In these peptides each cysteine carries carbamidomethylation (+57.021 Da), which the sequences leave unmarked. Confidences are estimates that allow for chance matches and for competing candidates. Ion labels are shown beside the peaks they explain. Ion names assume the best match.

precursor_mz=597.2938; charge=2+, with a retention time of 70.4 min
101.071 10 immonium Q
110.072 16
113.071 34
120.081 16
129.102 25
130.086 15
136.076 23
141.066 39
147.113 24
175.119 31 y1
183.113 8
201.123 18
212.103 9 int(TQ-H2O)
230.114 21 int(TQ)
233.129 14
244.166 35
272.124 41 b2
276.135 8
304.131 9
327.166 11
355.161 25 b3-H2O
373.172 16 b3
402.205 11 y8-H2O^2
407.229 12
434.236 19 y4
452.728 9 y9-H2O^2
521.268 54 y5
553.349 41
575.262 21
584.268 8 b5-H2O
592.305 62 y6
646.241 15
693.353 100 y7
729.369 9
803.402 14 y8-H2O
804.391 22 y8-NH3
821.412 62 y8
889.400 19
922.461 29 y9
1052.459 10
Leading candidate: (+43.01)-DLTQTASSTAR, probability 0.99
Formula: C46H80N16O21
Monoisotopic mass: 1192.5684 Da
Share of listed intensity explained: 56%
Bonds covered: 7 of 10
Protein match: Myoferlin (MYOF, Q9NZM1)
Protein's organism: Homo sapiens
Measured neutral mass: 1192.573 Da
Order not shown by the fragments: D1-L2, S8-A10

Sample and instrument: Material from Homo sapiens was analysed. Sample conditions: material: cell line; strain: SNU119. Proteolytic enzyme: trypsin. Precursor fragmentation: HCD.